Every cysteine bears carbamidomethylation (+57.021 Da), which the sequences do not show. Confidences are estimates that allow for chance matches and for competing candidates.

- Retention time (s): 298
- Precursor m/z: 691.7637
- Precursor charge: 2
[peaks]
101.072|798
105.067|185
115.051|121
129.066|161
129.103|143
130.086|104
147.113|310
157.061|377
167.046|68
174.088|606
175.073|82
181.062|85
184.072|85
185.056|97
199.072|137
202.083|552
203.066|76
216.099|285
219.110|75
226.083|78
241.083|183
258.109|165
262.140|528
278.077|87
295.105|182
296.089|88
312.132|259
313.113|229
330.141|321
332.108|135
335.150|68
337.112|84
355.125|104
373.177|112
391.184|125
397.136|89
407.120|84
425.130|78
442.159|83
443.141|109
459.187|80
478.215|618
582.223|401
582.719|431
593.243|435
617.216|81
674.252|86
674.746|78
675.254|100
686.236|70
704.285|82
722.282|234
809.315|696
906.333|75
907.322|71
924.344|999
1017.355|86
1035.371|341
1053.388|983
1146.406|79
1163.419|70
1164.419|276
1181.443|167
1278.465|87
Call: NSQEDSEDSEDK (99%)
PTMs: none; Calculated monoisotopic mass: 1381.5117 Da; Backbone bonds with an ion: 10 of 11; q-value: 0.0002; Taxon: Homo sapiens; Order not shown by the fragments: N1-S2
Ion assignments: y8 at 924.344, y9 at 1053.388, immonium Q at 101.072, y7 at 809.315, y4 at 478.215, a2 at 174.088, b2 at 202.083, y2 at 262.140, y5 at 593.243, y10-NH3^2 at 582.719, y10-H2O^2 at 582.223, y9-H2O at 1035.371, b3 at 330.141, y1 at 147.113, int(SQ) at 216.099, y10-NH3 at 1164.419, b3-H2O at 312.132, y6 at 722.282, b3-NH3 at 313.113, y10 at 1181.443, int(QE) at 258.109, y1-H2O at 129.103, int(EDS) at 332.108, y3 at 391.184, y3-H2O at 373.177, y1-NH3 at 130.086, b2-NH3 at 185.056, b2-H2O at 184.072, b4-NH3 at 442.159, int(DS-CO) at 175.073, b4 at 459.187, int(DS) at 203.066, y8-H2O at 906.333, y8-NH3 at 907.322

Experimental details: Material from Homo sapiens was analysed. The sample: time: 1 h; method: label-free. The proteins underwent trypsin digestion. Fragmentation method: HCD.